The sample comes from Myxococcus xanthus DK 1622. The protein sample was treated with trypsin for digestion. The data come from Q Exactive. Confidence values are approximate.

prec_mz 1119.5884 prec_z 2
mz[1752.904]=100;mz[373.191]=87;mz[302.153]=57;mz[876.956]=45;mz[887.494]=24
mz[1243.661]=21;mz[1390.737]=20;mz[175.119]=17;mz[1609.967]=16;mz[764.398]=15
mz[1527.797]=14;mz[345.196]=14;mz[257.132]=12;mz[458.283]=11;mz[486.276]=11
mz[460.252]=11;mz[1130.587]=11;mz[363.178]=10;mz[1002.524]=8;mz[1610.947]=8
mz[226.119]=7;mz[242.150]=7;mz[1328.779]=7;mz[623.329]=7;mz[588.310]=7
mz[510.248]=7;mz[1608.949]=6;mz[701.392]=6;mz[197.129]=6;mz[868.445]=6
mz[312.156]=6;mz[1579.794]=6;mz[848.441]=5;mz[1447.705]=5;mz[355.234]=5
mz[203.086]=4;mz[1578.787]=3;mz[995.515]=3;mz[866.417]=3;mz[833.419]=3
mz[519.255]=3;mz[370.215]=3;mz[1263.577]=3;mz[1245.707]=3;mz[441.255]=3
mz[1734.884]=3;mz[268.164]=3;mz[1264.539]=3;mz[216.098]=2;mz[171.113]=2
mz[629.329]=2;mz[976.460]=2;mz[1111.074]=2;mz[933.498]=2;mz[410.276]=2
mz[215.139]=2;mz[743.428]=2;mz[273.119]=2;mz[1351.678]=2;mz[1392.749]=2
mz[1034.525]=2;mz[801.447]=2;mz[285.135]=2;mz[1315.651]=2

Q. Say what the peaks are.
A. 175.119 y_1 +R, 460.252 y_4 +GLD, 588.310 y_5 +Q, 701.392 y_6 +L, 887.494 y_8 +SV, 1002.524 y_9 +D, 1130.587 y_10 +Q, 1243.661 y_11 +L, 1390.737 y_12 +F, 1527.797 y_13 +H, 764.398 y_13++, 1752.904 y_15 +PQ, 876.956 y_15++, 933.498 y_16++ +I, 171.113 b_2 +GL, 302.153 b_3 +M, 373.191 b_4 +A, 486.276 b_5 +I, 848.441 b_8 +PQH, 995.515 b_9 +F, 1351.678 b_12 +LQD, 273.119 y_2-NH3, 1734.884 y_15-H2O, 868.445 y_15-NH3++, 345.196 a_4, 458.283 a_5, 1111.074 precursor-NH3++, 203.086 int. MA, 226.119 int. PQ, 242.150 int. LQ, 285.135 int. HF, 363.178 int. PQH, 510.248 int. PQHF, 623.329 int. PQHFL

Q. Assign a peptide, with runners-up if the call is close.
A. GLMAIPQHFLQDSVLQGLDR
Assignment confidence: 0.99
Not ruled out: n/a

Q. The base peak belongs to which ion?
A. m/z 1752.904 corresponds to y_15, i.e. the last 15 residues (PQHFLQDSVLQGLDR), charge 1+.